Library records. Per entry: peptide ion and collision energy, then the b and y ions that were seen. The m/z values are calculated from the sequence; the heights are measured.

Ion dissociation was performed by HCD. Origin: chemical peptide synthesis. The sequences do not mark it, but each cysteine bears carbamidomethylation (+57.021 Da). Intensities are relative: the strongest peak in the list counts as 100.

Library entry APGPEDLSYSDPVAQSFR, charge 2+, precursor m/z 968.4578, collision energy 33
1. 169.097   6 b2
2. 175.119   5 y1
3. 226.119   2 b3
4. 322.187   3 y2
5. 323.171   1 b4
6. 409.219   9 y3
7. 452.214   3 b5
8. 537.278   7 y4
9. 567.241   7 b6
10. 608.315   11 y5
11. 680.325   5 b7
12. 707.383   1 y6
13. 767.357   2 b8
14. 804.436   100 y7
15. 855.902   6 y15 2+
16. 884.413   3 y16 2+
17. 919.463   10 y8
18. 930.420   1 b9
19. 932.939   24 y17 2+
20. 1006.495   25 y9
21. 1132.479   8 b11
22. 1169.559   22 y10
23. 1256.591   37 y11
24. 1328.600   1 b13
25. 1369.675   13 y12
26. 1484.702   7 y13
27. 1613.744   1 y14
28. 1614.728   1 b16
29. 1710.797   1 y15
30. 1767.818   3 y16

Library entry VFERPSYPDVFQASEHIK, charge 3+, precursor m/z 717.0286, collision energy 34
1. 147.113   26 y1
2. 247.144   7 b2
3. 260.197   10 y2
4. 397.256   15 y3
5. 440.222   3 b7 2+
6. 480.251   5 y8 2+
7. 526.298   4 y4
8. 532.288   10 b4
9. 546.261   9 b9 2+
10. 613.330   19 y5
11. 635.825   2 y11 2+
12. 684.367   39 y6
13. 716.373   12 b6
14. 812.426   21 y7
15. 879.436   39 b7
16. 887.450   3 y15 2+
17. 951.971   4 y16 2+
18. 959.495   24 y8
19. 1025.505   3 y17 2+
20. 1058.563   6 y9
21. 1091.516   100 b9
22. 1173.590   6 y10
23. 1190.584   20 b10
24. 1270.643   4 y11
25. 1337.652   8 b11

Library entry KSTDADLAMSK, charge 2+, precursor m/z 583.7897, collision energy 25
1. 147.113   24 y1
2. 216.134   8 b2
3. 234.145   23 y2
4. 365.185   6 y3
5. 432.209   8 b4
6. 549.307   27 y5
7. 618.273   17 b6
8. 664.333   5 y6
9. 731.357   4 b7
10. 735.371   17 y7
11. 802.394   8 b8
12. 850.398   6 y8
13. 933.435   22 b9
14. 951.445   32 y9
15. 1020.467   15 b10
16. 1038.477   100 y10

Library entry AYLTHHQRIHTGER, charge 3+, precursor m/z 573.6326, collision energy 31
1. 175.119   12 y1
2. 235.108   36 b2
3. 300.148   1 y5 2+
4. 348.192   8 b3
5. 361.183   1 y3
6. 434.741   7 y7 2+
7. 449.239   3 b4
8. 462.231   5 y4
9. 498.770   22 y8 2+
10. 504.262   5 b8 2+
11. 560.804   1 b9 2+
12. 567.300   66 y9 2+
13. 586.298   4 b5
14. 599.290   6 y5
15. 629.334   2 b10 2+
16. 635.829   59 y10 2+
17. 679.857   1 b11 2+
18. 686.353   100 y11 2+
19. 712.374   4 y6
20. 723.357   3 b6
21. 742.895   99 y12 2+
22. 772.889   6 b13 2+
23. 824.427   9 y13 2+
24. 851.416   2 b7

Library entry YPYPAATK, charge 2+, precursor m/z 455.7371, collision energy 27
1. 147.113   4 y1
2. 244.147   4 y5 2+
3. 248.160   3 y2
4. 261.123   35 b2
5. 319.198   3 y3
6. 325.679   7 y6 2+
7. 374.205   100 y7 2+
8. 390.235   4 y4
9. 424.187   5 b3
10. 487.287   77 y5
11. 521.239   1 b4
12. 592.277   1 b5
13. 650.351   44 y6
14. 663.314   2 b6
15. 747.404   43 y7
16. 764.361   1 b7

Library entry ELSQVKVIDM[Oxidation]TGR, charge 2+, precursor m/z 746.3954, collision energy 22
1. 243.134   2 b2
2. 458.225   8 b4
3. 480.223   100 y4
4. 557.293   19 b5
5. 581.816   9 y10 2+
6. 595.250   12 y5
7. 625.332   31 y11 2+
8. 681.874   21 y12 2+
9. 685.388   3 b6
10. 708.334   23 y6
11. 784.456   16 b7
12. 807.403   25 y7
13. 897.540   9 b8
14. 935.498   34 y8
15. 1012.567   71 b9
16. 1034.566   14 y9

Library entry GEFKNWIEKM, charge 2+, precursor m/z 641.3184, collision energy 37
1. 150.058   17 y1
2. 187.071   43 b2
3. 278.153   100 y2
4. 334.140   11 b3
5. 407.196   30 y3
6. 462.235   11 b4
7. 474.752   4 y7 2+
8. 520.280   9 y4
9. 548.286   16 y8 2+
10. 576.278   53 b5
11. 706.359   17 y5
12. 762.357   50 b6
13. 820.402   22 y6
14. 875.441   12 b7
15. 948.497   18 y7
16. 1004.484   4 b8
17. 1095.566   7 y8

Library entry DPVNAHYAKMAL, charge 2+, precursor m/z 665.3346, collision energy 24
1. 132.102   5 y1
2. 203.139   9 y2
3. 213.087   4 b2
4. 312.155   7 b3
5. 334.180   3 y3
6. 462.274   3 y4
7. 497.235   9 b5
8. 498.749   9 b9 2+
9. 509.761   7 y9 2+
10. 533.312   7 y5
11. 559.295   9 y10 2+
12. 564.269   25 b10 2+
13. 599.787   58 b11 2+
14. 607.821   100 y11 2+
15. 634.294   5 b6
16. 696.375   6 y6
17. 797.358   4 b7
18. 833.434   8 y7
19. 868.395   11 b8
20. 904.471   5 y8
21. 996.490   7 b9
22. 1018.514   7 y9

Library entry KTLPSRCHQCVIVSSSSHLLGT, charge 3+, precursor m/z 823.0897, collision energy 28
1. 120.066   12 y1
2. 343.234   19 b3
3. 554.788   29 b9 2+
4. 634.803   22 b10 2+
5. 684.337   81 b11 2+
6. 740.879   100 b12 2+
7. 790.413   58 b13 2+
8. 877.445   20 b15 2+
9. 888.442   37 y9
10. 964.477   66 b17 2+
11. 987.511   22 y10
12. 1033.007   41 b18 2+
13. 1063.017   43 y19 2+
14. 1119.560   27 y20 2+
15. 1170.083   27 y21 2+

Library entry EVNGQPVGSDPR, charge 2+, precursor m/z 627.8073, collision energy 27
1. 175.119   1 y1
2. 229.118   5 b2
3. 272.172   64 y2
4. 343.161   3 b3
5. 364.190   3 y7 2+
6. 387.199   1 y3
7. 400.183   3 b4
8. 428.220   1 y8 2+
9. 456.730   1 y9 2+
10. 474.231   1 y4
11. 513.752   2 y10 2+
12. 528.241   11 b5
13. 531.252   14 y5
14. 563.286   1 y11 2+
15. 625.294   1 b6
16. 630.321   3 y6
17. 724.362   2 b7
18. 727.373   100 y7
19. 781.384   1 b8
20. 855.432   3 y8
21. 868.416   1 b9
22. 912.453   8 y9
23. 983.443   3 b10
24. 1026.496   9 y10

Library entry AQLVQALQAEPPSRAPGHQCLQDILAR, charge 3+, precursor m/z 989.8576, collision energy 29
1. 175.119   3 y1
2. 200.103   39 b2
3. 246.156   1 y2
4. 313.187   50 b3
5. 359.240   1 y3
6. 412.255   18 b4
7. 472.324   12 y4
8. 540.314   6 b5
9. 587.351   1 y5
10. 611.351   13 b6
11. 627.325   2 y10 2+
12. 704.362   5 y12 2+
13. 715.410   1 y6
14. 724.435   9 b7
15. 739.880   1 y13 2+
16. 817.931   2 y14 2+
17. 828.494   1 y7
18. 852.494   4 b8
19. 861.447   1 y15 2+
20. 909.973   5 y16 2+
21. 923.531   8 b9
22. 958.500   100 y17 2+
23. 988.524   2 y8
24. 990.524   51 b19 2+
25. 1023.021   21 y18 2+
26. 1052.573   4 b10
27. 1058.539   31 y19 2+
28. 1116.583   2 y9
29. 1122.569   28 y20 2+
30. 1179.111   27 y21 2+
31. 1214.629   28 y22 2+
32. 1248.624   1 b23 2+
33. 1278.659   30 y23 2+
34. 1310.663   1 y11
35. 1328.193   12 y24 2+
36. 1384.735   8 y25 2+
37. 1407.716   2 y12
38. 1478.753   1 y13
39. 1560.849   1 b15